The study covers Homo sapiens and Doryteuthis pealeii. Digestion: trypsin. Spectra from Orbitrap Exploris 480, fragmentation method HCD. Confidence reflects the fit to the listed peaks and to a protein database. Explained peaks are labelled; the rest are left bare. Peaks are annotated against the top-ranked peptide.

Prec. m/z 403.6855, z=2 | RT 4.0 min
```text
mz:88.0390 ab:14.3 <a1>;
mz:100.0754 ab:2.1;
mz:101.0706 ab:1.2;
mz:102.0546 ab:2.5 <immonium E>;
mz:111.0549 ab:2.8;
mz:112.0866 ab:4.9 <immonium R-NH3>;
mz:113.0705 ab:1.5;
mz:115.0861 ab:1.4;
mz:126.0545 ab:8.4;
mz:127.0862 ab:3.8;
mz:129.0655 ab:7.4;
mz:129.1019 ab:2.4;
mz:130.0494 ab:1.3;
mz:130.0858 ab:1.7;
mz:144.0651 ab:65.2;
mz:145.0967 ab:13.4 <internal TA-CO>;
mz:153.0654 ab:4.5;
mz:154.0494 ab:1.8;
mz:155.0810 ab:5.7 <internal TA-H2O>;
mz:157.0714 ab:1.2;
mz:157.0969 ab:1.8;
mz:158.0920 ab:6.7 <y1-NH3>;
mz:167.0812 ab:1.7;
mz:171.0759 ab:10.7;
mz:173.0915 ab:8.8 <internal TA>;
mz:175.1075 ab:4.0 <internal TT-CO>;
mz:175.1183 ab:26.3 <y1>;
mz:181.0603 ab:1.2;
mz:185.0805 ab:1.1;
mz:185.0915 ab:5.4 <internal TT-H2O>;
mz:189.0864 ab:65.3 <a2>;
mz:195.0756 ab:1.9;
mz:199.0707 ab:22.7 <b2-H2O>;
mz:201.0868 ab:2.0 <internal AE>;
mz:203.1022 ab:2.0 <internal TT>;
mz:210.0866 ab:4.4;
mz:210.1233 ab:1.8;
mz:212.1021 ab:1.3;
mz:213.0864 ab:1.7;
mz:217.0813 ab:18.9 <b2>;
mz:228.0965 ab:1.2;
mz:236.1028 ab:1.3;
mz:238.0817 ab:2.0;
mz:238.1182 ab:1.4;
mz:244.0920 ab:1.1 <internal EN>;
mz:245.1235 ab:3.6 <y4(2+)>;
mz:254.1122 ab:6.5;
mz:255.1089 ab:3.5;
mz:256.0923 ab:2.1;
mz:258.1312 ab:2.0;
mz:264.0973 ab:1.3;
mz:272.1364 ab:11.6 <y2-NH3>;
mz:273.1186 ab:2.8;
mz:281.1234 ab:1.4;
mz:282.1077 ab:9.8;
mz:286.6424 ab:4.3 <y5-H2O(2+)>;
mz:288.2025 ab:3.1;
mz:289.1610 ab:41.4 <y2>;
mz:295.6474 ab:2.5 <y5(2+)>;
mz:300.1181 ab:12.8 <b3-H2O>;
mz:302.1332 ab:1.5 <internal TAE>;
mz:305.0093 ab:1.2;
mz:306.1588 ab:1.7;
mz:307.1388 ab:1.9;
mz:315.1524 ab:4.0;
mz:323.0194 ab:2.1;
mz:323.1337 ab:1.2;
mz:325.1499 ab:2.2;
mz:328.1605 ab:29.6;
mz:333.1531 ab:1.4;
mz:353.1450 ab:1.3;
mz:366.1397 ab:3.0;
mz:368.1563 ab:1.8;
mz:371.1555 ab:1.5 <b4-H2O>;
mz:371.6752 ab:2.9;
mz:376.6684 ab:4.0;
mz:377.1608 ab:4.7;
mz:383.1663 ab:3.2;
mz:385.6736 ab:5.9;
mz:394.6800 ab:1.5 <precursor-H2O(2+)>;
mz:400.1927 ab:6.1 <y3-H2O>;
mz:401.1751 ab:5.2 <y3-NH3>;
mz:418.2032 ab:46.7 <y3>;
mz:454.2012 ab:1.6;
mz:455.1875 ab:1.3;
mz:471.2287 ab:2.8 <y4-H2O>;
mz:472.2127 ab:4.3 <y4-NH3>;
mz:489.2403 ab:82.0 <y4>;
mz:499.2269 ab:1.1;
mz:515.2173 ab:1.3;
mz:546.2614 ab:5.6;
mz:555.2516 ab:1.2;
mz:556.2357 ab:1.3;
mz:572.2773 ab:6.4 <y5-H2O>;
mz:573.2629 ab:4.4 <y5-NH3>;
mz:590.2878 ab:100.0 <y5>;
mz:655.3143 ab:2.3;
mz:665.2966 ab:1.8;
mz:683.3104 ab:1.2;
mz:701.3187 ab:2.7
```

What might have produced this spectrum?
DTTAENR 99%

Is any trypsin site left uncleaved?
Zero missed sites.

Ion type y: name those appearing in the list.
y1, y2, y3, y4 and y5.